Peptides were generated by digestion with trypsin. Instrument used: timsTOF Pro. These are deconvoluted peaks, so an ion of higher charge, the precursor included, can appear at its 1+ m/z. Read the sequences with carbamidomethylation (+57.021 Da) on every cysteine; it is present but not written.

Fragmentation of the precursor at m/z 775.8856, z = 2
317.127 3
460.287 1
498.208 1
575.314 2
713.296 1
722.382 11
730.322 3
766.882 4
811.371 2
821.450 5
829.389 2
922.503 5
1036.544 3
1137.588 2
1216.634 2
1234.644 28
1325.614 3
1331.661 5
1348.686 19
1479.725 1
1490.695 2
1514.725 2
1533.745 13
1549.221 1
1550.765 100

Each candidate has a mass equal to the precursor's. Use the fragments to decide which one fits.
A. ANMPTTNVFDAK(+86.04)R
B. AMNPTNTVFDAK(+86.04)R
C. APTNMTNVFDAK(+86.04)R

B fits best. Ion types: b and y; matched: 11 for A, 13 for B and 8 for C.

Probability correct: 90%
Peaks accounted for: y3 at 460.287, y4 at 575.314, y5 at 722.382, y6 at 821.450, y7 at 922.503, y8 at 1036.544, y9 at 1137.588, y10 at 1234.644, y11 at 1348.686, y12 at 1479.725, b3 at 317.127, b7 at 730.322, b8 at 829.389, y10-H2O at 1216.634, y11-NH3 at 1331.661, b7-NH3 at 713.296, b8-H2O at 811.371, p-H2O++ at 766.882, p at 1550.765